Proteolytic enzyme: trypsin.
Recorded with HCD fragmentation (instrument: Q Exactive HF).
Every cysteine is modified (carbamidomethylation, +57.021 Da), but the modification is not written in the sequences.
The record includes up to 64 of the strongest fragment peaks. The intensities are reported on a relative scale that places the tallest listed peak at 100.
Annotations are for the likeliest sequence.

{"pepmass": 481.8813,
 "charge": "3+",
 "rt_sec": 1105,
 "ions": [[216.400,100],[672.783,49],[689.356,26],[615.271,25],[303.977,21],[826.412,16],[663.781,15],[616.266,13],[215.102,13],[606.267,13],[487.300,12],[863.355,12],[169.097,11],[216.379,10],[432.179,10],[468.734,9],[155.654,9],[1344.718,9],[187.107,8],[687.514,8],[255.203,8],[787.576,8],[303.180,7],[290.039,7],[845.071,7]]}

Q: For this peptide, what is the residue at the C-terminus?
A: The residue is arginine (R).

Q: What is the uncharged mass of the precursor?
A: 1442.622 Da, found by subtracting 1.00728 from the m/z and multiplying the difference by 3.

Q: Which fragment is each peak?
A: 303.180 (y2 +QR) | 487.300 (y4 +LA) | 689.356 (y6 +SD) | 826.412 (y7 +H) | 615.271 (y10^2+ +CDQ) | 672.783 (y11^2+ +D) | 215.102 (b2 +VD) | 468.734 (y8-18^2+) | 606.267 (y10-18^2+) | 663.781 (y11-18^2+) | 187.107 (a2)

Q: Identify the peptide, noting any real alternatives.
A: VDCDQHSDLAQR (confidence 99%)

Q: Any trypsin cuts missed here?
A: Missed sites: 0.

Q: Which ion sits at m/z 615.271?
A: mz=615.271; ion=y10^2+; description=the last 10 residues (CDQHSDLAQR), charge 2+

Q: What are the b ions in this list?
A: b2.